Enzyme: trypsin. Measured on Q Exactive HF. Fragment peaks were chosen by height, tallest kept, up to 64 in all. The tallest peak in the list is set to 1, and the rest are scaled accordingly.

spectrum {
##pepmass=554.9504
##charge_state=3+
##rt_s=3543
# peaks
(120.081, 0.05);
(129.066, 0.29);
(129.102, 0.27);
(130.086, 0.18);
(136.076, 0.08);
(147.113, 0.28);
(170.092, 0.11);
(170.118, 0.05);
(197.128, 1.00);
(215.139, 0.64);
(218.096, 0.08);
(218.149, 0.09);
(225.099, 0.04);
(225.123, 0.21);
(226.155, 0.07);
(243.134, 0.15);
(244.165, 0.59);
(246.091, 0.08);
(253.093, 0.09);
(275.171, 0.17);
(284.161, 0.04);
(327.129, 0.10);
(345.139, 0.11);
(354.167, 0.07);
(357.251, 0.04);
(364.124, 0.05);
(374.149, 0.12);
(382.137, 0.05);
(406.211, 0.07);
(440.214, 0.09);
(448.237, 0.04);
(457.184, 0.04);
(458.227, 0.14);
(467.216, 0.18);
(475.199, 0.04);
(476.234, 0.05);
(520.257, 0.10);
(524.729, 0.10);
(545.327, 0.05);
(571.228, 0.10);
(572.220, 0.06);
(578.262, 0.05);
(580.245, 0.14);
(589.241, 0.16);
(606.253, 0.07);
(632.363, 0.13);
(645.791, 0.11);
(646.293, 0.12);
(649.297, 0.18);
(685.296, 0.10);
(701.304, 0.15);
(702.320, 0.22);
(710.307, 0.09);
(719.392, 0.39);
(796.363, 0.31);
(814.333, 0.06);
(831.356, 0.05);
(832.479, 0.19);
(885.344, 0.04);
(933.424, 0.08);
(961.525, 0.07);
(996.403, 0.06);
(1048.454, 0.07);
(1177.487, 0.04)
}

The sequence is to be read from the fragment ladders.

For precursor m/z 554.9504 and charge 3+: neutral mass 1661.829 Da.

Reading from the C-terminal end, the y series starts at water plus a proton (19.018):
y1 147.113: +128.095 = K
y2 244.165: +97.052 = P
y3 357.251: +113.086 = L/I
y5 545.327: +188.076 = a mass that would fit G + M, or S + T
y6 632.363: +87.036 = S
y7 719.392: +87.029 = S
y8 832.479: +113.087 = L/I
y9 961.525: +129.046 = E
From the last y ion to the whole peptide (MH+): 701.31 = an unread stretch

b series (read from the N-terminus; start 1.007, a proton):
b2 246.091: +245.084 = a mass that would fit M + N
b3 374.149: +128.058 = Q
b4 475.199: +101.050 = T
b5 589.241: +114.042 = N
b6 702.320: +113.079 = L/I
b7 831.356: +129.036 = E

That gives (245.084 Da)QTNLELSS(188.076 Da)LPK; these steps do not settle the rest. L stands for leucine or isoleucine, which have the same mass.

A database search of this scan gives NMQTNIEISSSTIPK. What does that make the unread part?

245.084: NM, 245.083 by calculation
188.076: ST, 188.080 by calculation
The whole peptide comes to 1661.829 Da, against 1661.829 measured.

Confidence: high
Fragment matches:
mz,ion
147.113,y1
244.165,y2
357.251,y3
545.327,y5
632.363,y6
719.392,y7
832.479,y8
961.525,y9
246.091,b2
374.149,b3
475.199,b4
589.241,b5
702.320,b6
831.356,b7
129.102,y1-H2O
130.086,y1-NH3
226.155,y2-H2O
457.184,b4-H2O
571.228,b5-H2O
572.220,b5-NH3
685.296,b6-NH3
814.333,b7-NH3
218.096,a2
458.227,int(TNIE)
Likely interfering peptide: EIELEDHFENMGAK, 3+, precursor 554.59. Ions: y2 218.149, b2 243.134, y3 275.171, y4 406.211, y5 520.257, y6 649.297, y7 796.363, y8 933.424, y9 1048.454, y10 1177.487